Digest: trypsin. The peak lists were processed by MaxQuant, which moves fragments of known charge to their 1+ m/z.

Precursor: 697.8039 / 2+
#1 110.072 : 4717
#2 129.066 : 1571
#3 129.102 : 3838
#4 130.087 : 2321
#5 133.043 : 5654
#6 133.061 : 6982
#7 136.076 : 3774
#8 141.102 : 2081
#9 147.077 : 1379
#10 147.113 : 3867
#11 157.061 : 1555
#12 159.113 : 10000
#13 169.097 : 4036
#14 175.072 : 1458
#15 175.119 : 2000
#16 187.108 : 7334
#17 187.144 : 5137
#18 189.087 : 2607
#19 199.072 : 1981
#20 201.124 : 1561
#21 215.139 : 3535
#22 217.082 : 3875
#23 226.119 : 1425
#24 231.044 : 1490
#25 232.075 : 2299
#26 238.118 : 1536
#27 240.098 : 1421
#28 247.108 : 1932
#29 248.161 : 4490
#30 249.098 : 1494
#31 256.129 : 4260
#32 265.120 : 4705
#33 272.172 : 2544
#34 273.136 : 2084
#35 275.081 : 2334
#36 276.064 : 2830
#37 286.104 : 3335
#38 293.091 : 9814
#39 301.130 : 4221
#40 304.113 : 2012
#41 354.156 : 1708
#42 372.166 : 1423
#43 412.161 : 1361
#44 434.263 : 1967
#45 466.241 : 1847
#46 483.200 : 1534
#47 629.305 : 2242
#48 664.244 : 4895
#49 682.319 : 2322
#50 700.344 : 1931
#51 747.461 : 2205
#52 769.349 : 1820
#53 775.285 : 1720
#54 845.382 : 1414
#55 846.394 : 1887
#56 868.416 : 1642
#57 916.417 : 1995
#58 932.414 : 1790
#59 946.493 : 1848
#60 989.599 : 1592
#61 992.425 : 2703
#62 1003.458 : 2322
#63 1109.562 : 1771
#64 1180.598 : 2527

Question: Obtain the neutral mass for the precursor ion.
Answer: Take the m/z, subtract 1.00728, multiply what remains by 2, and you get 1393.593 Da.

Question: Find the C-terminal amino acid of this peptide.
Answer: N = asparagine.

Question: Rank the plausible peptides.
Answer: VSSESLQHYAC(+57.02)N (confident)

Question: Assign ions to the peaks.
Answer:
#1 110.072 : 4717 [immonium H]
#2 129.066 : 1571 [none]
#3 129.102 : 3838 [none]
#4 130.087 : 2321 [none]
#5 133.043 : 5654 [immonium C(cam)]
#6 133.061 : 6982 [y1]
#7 136.076 : 3774 [immonium Y]
#8 141.102 : 2081 [none]
#9 147.077 : 1379 [none]
#10 147.113 : 3867 [none]
#11 157.061 : 1555 [none]
#12 159.113 : 10000 [a2]
#13 169.097 : 4036 [b2-H2O]
#14 175.072 : 1458 [none]
#15 175.119 : 2000 [none]
#16 187.108 : 7334 [b2]
#17 187.144 : 5137 [none]
#18 189.087 : 2607 [none]
#19 199.072 : 1981 [none]
#20 201.124 : 1561 [none]
#21 215.139 : 3535 [none]
#22 217.082 : 3875 [none]
#23 226.119 : 1425 [none]
#24 231.044 : 1490 [none]
#25 232.075 : 2299 [none]
#26 238.118 : 1536 [none]
#27 240.098 : 1421 [none]
#28 247.108 : 1932 [none]
#29 248.161 : 4490 [none]
#30 249.098 : 1494 [none]
#31 256.129 : 4260 [b3-H2O]
#32 265.120 : 4705 [none]
#33 272.172 : 2544 [none]
#34 273.136 : 2084 [none]
#35 275.081 : 2334 [y2-H2O]
#36 276.064 : 2830 [y2-NH3]
#37 286.104 : 3335 [internal SSE-H2O]
#38 293.091 : 9814 [y2]
#39 301.130 : 4221 [none]
#40 304.113 : 2012 [internal SSE]
#41 354.156 : 1708 [none]
#42 372.166 : 1423 [internal HYA]
#43 412.161 : 1361 [none]
#44 434.263 : 1967 [none]
#45 466.241 : 1847 [internal SLQH]
#46 483.200 : 1534 [none]
#47 629.305 : 2242 [none]
#48 664.244 : 4895 [y5]
#49 682.319 : 2322 [none]
#50 700.344 : 1931 [none]
#51 747.461 : 2205 [none]
#52 769.349 : 1820 [none]
#53 775.285 : 1720 [y6-NH3]
#54 845.382 : 1414 [none]
#55 846.394 : 1887 [none]
#56 868.416 : 1642 [b8]
#57 916.417 : 1995 [none]
#58 932.414 : 1790 [none]
#59 946.493 : 1848 [none]
#60 989.599 : 1592 [none]
#61 992.425 : 2703 [y8]
#62 1003.458 : 2322 [none]
#63 1109.562 : 1771 [none]
#64 1180.598 : 2527 [none]